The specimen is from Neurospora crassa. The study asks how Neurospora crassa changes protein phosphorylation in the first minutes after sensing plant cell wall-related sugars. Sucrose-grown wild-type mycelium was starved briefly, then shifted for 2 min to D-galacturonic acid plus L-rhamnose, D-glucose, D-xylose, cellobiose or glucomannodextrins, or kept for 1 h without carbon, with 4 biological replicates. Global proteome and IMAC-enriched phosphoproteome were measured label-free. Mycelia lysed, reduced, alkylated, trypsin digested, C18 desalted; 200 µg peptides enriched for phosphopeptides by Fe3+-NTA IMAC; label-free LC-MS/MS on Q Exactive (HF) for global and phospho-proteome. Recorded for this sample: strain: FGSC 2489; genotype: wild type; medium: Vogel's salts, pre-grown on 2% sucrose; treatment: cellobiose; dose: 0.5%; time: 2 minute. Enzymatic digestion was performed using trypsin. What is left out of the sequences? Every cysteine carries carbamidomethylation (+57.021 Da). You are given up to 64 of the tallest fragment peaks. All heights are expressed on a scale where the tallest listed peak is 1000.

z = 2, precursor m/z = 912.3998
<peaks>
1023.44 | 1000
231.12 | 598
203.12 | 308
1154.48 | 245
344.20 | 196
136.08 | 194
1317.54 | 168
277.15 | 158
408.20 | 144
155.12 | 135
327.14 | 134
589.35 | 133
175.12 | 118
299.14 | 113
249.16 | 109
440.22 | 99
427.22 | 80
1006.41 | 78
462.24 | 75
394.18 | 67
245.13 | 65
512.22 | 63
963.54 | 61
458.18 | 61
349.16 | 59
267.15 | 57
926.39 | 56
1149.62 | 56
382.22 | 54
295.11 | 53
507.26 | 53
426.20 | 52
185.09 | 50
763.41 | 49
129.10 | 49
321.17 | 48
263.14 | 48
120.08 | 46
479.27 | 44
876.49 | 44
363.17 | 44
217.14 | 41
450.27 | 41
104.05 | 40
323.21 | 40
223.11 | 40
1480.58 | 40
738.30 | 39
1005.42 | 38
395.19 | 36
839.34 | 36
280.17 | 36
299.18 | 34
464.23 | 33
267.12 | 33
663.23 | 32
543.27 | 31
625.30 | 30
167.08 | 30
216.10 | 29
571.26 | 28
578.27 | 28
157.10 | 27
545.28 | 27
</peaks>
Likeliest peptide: VMLYYMPSTCNSAMR
Match confidence: 99%
Modifications: only the fixed ones; Molecular formula: C77H122N20O23S4; Error: -1.3 ppm; Intensity explained: 74%; Cleavages seen: 11 of 14; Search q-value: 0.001; Stretches of unproven order: V1-M2, S12-M14
Identified fragments: y9+ 1023.44; b2+ 231.12; a2+ 203.12; y10+ 1154.48; b3+ 344.20; Imm-Y 136.08; y11+ 1317.54; int LY 277.15; int MLY 408.20; int YY 327.14; y1+ 175.12; int YY-CO 299.14; int LY-CO 249.16; int LYY 440.22; y9-NH3+ 1006.41; int ML 245.13; y9++ 512.22; int YYM 458.18; y8+ 926.39; int YM 295.11; b4+ 507.26; int PS 185.09; a4+ 479.27; int ML-CO 217.14; Imm-M 104.05; y6+ 738.30; y9-H2O+ 1005.42; y7+ 839.34; y4+ 464.23; int YM-CO 267.12; int PS-H2O 167.08; int MLYY 571.26; y5+ 578.27; int PS-CO 157.10